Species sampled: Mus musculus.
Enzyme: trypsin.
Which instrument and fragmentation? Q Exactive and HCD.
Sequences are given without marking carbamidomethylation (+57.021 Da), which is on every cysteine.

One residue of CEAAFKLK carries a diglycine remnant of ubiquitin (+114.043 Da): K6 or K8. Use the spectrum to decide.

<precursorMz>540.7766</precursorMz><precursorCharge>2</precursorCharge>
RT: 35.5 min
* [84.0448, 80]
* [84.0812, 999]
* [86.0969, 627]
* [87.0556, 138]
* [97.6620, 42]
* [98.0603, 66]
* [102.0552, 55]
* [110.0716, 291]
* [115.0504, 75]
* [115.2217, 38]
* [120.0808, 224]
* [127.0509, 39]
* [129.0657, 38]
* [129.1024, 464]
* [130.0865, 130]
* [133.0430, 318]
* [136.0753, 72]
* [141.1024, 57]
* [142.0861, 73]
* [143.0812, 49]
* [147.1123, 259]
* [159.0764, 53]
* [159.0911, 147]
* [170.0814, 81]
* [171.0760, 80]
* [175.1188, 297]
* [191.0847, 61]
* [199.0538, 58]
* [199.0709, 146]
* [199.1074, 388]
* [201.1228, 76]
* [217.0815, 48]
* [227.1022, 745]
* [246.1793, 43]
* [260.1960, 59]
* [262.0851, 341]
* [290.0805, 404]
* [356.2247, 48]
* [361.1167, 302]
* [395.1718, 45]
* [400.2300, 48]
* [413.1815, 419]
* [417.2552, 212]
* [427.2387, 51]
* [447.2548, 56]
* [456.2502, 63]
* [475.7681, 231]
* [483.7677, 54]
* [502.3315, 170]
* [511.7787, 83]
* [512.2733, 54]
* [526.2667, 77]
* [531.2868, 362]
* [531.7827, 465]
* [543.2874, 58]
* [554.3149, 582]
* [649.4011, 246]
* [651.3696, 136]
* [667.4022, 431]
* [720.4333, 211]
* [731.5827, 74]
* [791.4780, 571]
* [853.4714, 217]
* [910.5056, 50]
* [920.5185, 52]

Putting the modification on K6 matches y1 at 147.1123 and y2 at 260.1960; putting it on K8 does not. Site: K6. Peptide: CEAAFK(gg)LK.

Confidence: 0.99
Fragment annotation: imm. K-NH3 84.08, imm. L/I 86.10, y6 791.48, y1-H2O 129.10, b2 290.08, a2 262.09, a1 133.04, b3 361.12, y1 147.11, y4 649.40, imm. F 120.08, y5 720.43, y3 502.33, y1-NH3 130.09, imm. E-H2O 84.04, y2 260.20, imm. E 102.06, y7 920.52